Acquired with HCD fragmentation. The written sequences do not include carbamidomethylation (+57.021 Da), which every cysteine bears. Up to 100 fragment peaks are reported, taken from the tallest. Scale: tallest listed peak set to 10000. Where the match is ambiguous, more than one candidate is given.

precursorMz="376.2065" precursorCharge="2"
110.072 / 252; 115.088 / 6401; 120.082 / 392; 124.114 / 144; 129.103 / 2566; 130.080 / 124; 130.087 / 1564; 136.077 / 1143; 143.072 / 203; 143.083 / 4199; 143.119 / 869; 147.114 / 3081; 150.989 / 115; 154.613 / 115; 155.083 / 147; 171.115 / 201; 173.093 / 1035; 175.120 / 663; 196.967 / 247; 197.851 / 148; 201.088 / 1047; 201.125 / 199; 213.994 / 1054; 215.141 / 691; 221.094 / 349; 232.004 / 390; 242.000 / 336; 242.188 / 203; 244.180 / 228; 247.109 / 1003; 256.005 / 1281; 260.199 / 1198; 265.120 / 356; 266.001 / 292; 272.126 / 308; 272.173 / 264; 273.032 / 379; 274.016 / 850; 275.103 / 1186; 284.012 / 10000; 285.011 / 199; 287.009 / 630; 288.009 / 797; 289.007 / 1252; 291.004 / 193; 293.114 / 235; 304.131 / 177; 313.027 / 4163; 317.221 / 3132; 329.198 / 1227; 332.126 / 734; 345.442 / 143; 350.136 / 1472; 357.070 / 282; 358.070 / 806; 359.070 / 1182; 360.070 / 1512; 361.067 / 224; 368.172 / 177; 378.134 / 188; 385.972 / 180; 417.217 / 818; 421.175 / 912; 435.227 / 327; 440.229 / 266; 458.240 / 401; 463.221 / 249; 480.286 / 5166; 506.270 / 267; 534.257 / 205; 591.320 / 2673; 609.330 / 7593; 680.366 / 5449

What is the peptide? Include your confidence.
* AAEYGIK, probability 99%

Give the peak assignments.
147.11  y1
260.20  y2
317.22  y3
480.29  y4
609.33  y5
680.37  y6
143.08  b2
272.13  b3
129.10  y1-H2O
130.09  y1-NH3
242.19  y2-H2O
591.32  y5-H2O
115.09  a2
143.12  int GI-CO
171.12  int GI
173.09  int AE-CO
201.09  int AE
221.09  int YG
265.12  int EY-CO
275.10  int EY-H2O
293.11  int EY
332.13  int EYG-H2O
350.14  int EYG
421.18  int AEYG
463.22  int EYGI
136.08  imm. Y